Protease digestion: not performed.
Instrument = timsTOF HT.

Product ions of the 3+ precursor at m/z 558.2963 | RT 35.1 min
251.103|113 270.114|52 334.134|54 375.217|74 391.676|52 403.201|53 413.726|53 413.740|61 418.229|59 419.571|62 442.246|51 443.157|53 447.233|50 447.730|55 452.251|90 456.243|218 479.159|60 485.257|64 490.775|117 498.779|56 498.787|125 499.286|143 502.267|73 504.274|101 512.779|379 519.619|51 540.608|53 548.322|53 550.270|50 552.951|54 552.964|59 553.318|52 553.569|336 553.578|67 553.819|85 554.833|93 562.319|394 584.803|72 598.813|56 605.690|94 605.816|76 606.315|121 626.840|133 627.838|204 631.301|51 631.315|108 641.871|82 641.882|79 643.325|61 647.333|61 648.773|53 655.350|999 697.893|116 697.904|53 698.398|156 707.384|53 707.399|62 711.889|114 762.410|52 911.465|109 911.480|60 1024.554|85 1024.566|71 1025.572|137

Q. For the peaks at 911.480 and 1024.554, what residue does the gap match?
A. The residue mass of leucine or isoleucine (L/I) is 113.084, which matches the gap of 113.074.

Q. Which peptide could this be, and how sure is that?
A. KVIHDNFGIVEGLMT
Confidence: 99%

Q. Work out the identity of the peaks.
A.
251.103 y2
403.201 y4-H2O
447.233 b8-H2O 2+
447.730 b8-NH3 2+
456.243 b8 2+
504.274 b9-NH3 2+
512.779 b9 2+
553.318 b10-H2O 2+
562.319 b10 2+
626.840 b11 2+
631.315 y6-H2O
655.350 b12 2+
707.384 b6
711.889 b13 2+
762.410 y7
911.480 b8
1024.554 b9

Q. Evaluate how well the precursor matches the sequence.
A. Using the theoretical m/z of 558.2958, one obtains an error of +1.0 ppm.

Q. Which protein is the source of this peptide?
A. Glyceraldehyde-3-phosphate dehydrogenase (Gapdh, P16858), residues 160 to 174 (other genes whose proteins hold it: 4).